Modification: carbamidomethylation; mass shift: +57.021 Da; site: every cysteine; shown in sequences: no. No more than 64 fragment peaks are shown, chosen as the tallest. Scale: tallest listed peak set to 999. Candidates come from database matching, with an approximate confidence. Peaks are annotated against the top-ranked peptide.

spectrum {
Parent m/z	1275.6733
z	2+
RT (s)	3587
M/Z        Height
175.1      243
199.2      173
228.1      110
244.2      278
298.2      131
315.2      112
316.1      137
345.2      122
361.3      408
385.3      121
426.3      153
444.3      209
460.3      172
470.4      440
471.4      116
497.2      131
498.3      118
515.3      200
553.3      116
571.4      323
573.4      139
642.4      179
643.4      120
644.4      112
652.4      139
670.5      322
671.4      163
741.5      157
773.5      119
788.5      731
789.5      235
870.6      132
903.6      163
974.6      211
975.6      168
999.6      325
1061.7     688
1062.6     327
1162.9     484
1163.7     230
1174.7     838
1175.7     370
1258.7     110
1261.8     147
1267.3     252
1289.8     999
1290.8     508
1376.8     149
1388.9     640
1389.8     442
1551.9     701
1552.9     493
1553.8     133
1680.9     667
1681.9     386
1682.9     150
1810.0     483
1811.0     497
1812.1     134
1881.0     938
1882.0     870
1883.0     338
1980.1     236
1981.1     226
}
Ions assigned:
* 175.1 = y1
* 199.2 = a2
* 361.3 = y3
* 460.3 = y4
* 470.4 = b4
* 471.4 = b4 iso1
* 553.3 = b5-H2O
* 571.4 = b5
* 573.4 = y5
* 642.4 = a6
* 652.4 = b6-H2O
* 670.5 = b6
* 671.4 = b6 iso1
* 741.5 = b7
* 788.5 = y7
* 789.5 = y7 iso1
* 870.6 = b8
* 903.6 = y8
* 974.6 = y9
* 975.6 = y9 iso1
* 999.6 = b9
* 1061.7 = y10
* 1062.6 = y10 iso1
* 1162.9 = y21++
* 1174.7 = y11
* 1175.7 = y11 iso1
* 1261.8 = b11
* 1289.8 = y12
* 1290.8 = y12 iso1
* 1376.8 = b12
* 1388.9 = y13
* 1389.8 = y13 iso1
* 1551.9 = y14
* 1552.9 = y14 iso1
* 1680.9 = y15
* 1681.9 = y15 iso1
* 1810.0 = y16
* 1811.0 = y16 iso1
* 1881.0 = y17
* 1882.0 = y17 iso1
* 1980.1 = y18
* 1981.1 = y18 iso1
Match: LLKDTVAEEYVDLSADNTLVSVR
Chance of being right: 99%
Close rivals: n/a
Modifications: none
Molecular formula: C111H184N28O40
Calculated monoisotopic mass: 2549.3225 Da
Matched intensity: 82%
Neutral mass: 2549.332 Da
Residues whose order the peaks leave open: K3-D4, N17-T18, S21-V22

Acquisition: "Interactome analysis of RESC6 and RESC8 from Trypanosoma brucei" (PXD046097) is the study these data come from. Organism of origin: Trypanosoma brucei. Sample details: strain: procyclic form 29-13; material: mitochondrial extract; extract: streptavidin pulldown of biotinylated proteins; genotype: RESC8-TurboID, RESC14 RNAi. For digestion, trypsin was used. Tandem mass spectra were obtained on Orbitrap Fusion Lumos by means of HCD fragmentation. Low-resolution MS/MS; allow 0.5 m/z on fragment masses.